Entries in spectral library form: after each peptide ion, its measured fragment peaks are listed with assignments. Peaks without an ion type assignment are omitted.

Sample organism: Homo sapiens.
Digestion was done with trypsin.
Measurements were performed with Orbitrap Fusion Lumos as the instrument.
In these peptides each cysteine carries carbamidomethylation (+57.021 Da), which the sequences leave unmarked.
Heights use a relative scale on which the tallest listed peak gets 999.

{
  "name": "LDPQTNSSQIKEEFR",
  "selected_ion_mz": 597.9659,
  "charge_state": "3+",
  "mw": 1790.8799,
  "ions": {"175.118": [208, "y1"],"201.123": [260, "a2"],"226.118": [435, "y3(2+)"],"229.118": [163, "b2"],"322.186": [298, "y2"],"451.230": [156, "y3"],"521.930": [999, "y13(3+)"],"562.289": [156, "y9(2+)"],"580.273": [454, "y4"],"619.309": [162, "y10(2+)"],"669.836": [712, "y11(2+)"],"708.365": [336, "y5"],"724.854": [139, "y12-H2O(2+)"],"725.352": [473, "y12-NH3(2+)"],"733.862": [283, "y12(2+)"],"782.391": [627, "y13(2+)"],"821.446": [198, "y6"],"1066.528": [263, "b10-H2O"],"1237.611": [164, "y10"]}
}
ID confidence: secure

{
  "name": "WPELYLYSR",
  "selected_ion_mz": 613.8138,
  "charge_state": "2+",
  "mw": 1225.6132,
  "ions": {"136.075": [105, "imm(Y)"],"159.091": [854, "imm(W)"],"175.119": [142, "y1"],"256.144": [97, "a2"],"340.186": [146, "int. PEL"],"425.214": [195, "y3"],"520.773": [181, "y8(2+)"],"521.277": [184, "y8(2+)+i"],"538.298": [296, "y4"],"701.359": [510, "y5"],"814.442": [622, "y6"],"943.486": [463, "y7"],"1040.540": [999, "y8"]}
}
ID confidence: secure

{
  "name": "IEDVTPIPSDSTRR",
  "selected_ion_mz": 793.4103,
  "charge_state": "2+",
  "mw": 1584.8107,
  "ions": {"175.118": [760, "y1"],"215.139": [345, "a2"],"243.133": [371, "b2"],"316.150": [215, "int. DVT"],"358.160": [716, "b3"],"409.708": [289, "y7(2+)"],"510.257": [188, "int. PIPSD"],"514.778": [579, "y9(2+)"],"519.300": [999, "y4"],"558.276": [204, "b5"],"565.302": [234, "y10(2+)"],"614.835": [474, "y11(2+)"],"634.319": [184, "y5"],"672.349": [361, "y12(2+)"],"784.400": [215, "precursor-H2O(2+)"],"800.396": [295, "y7-H2O"],"801.388": [334, "y7-NH3"],"818.407": [433, "y7"],"1010.534": [433, "y9-H2O"],"1011.521": [482, "y9-NH3"],"1028.543": [415, "y9"]}
}
ID confidence: secure